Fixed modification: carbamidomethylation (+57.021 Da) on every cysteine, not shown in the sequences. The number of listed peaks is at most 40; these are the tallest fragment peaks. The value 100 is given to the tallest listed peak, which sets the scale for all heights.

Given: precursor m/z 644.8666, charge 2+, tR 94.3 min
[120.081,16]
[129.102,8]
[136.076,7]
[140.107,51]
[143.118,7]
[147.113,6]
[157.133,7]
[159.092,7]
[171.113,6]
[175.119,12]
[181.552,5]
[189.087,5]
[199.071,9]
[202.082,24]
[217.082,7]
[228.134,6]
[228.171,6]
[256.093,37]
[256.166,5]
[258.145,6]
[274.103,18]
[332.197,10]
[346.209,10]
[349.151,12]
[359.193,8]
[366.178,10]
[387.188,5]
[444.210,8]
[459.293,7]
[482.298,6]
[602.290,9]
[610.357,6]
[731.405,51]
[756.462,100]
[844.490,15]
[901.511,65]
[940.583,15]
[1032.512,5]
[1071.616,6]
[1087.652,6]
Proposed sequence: SNFK[Propionyl]PSLLAQK 90%
Modifications: propionylation on K4 | Elemental formula: C59H97N15O17 | Monoisotopic mass: 1287.7187 Da | Mass error: -0.0 ppm | Matched intensity: 36% | Bond coverage: 6 of 10 | Protein: AP-2 complex subunit mu (AP2M1, Q96CW1) | Observed mass: 1287.719 Da
Identified fragments: y1 (147.113) | y3 (346.209) | y4 (459.293) | y7 (756.462) | y8 (940.583) | y9 (1087.652) | b2 (202.082) | b3 (349.151) | y1-H2O (129.102) | y2-NH3 (258.145) | internal K[Propionyl]PSL (482.298) | internal PSLLAQ (610.357) | imm F (120.081)

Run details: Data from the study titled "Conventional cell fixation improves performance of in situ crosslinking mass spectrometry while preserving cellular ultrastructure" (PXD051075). Species in the dataset: Escherichia coli and Homo sapiens. Sample details: strain: A549; material: cells; treatment: 4% formaldehyde fixation; dose: 1 mM labeling reagent; time: 30 min labeling; medium: Ham's F-12K with 10% FBS. The protein sample was treated with trypsin for digestion. Which instrument and fragmentation? Orbitrap Eclipse and HCD.